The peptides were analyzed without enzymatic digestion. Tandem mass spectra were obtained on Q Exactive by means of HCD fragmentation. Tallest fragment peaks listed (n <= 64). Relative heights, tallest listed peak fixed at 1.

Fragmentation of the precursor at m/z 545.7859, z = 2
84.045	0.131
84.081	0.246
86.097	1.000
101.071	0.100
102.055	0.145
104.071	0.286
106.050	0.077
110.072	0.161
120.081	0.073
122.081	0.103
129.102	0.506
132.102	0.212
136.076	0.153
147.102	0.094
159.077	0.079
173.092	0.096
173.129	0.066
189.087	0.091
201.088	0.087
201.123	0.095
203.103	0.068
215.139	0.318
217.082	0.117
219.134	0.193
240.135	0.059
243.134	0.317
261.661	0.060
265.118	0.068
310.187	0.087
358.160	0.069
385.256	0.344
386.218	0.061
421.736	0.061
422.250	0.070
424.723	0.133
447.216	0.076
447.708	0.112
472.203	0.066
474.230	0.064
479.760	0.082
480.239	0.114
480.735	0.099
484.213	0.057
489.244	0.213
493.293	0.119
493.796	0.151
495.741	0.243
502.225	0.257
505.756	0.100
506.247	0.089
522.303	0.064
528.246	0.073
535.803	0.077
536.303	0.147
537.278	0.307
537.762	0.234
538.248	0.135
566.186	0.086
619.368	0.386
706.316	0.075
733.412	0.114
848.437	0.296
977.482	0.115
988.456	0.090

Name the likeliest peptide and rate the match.
1. IEDNPHPRL [very high, 99%]

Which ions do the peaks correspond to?
84.05 imm. E-H2O, 86.10 imm. L/I, 102.06 imm. E, 110.07 imm. H, 132.10 y1, 215.14 a2, 243.13 b2, 261.66 y4²⁺, 310.19 y5²⁺, 358.16 b3, 385.26 y3, 424.72 y7²⁺, 472.20 b4, 480.24 b8²⁺, 480.74 y8-NH3²⁺, 489.24 y8²⁺, 537.28 precursor-NH3²⁺, 619.37 y5, 706.32 b6, 733.41 y6, 848.44 y7, 977.48 y8

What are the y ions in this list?
y1, y3, y4, y5, y6, y7 and y8.